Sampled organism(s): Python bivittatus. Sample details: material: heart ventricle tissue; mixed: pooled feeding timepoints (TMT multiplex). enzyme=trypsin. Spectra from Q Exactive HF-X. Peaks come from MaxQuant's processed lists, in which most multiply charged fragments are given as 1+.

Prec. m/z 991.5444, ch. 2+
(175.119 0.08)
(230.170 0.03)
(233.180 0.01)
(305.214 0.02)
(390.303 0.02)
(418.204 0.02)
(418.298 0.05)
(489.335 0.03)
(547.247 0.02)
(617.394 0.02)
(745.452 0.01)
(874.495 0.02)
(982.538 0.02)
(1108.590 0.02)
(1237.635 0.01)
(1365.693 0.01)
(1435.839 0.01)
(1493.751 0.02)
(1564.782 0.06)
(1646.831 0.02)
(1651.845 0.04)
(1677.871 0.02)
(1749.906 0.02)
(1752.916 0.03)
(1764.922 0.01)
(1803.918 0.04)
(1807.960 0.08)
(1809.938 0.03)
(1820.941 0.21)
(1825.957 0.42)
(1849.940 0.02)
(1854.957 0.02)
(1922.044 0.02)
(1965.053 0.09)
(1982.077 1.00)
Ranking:
  [TMTpro]-LAQQEK[TMTpro]EEQDR: 0.99
Theoretical neutral mass: 1981.0726 Da
Explained intensity: 60%
Cleavages seen: 8 of 10
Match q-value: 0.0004
Species: Python bivittatus
Measured neutral mass: 1981.074 Da
Residues whose order the peaks leave open: K6-E7, Q9-D10
Explained peaks:
175.119: y1
418.204: y3
547.247: y4
1108.590: y6
1237.635: y7
1365.693: y8
1493.751: y9
1564.782: y10
418.298: b1
489.335: b2
617.394: b3
745.452: b4
874.495: b5
1435.839: b7
1807.960: b10
390.303: a1
982.538: prec-H2O^2
1982.077: prec
305.214: cleaved tag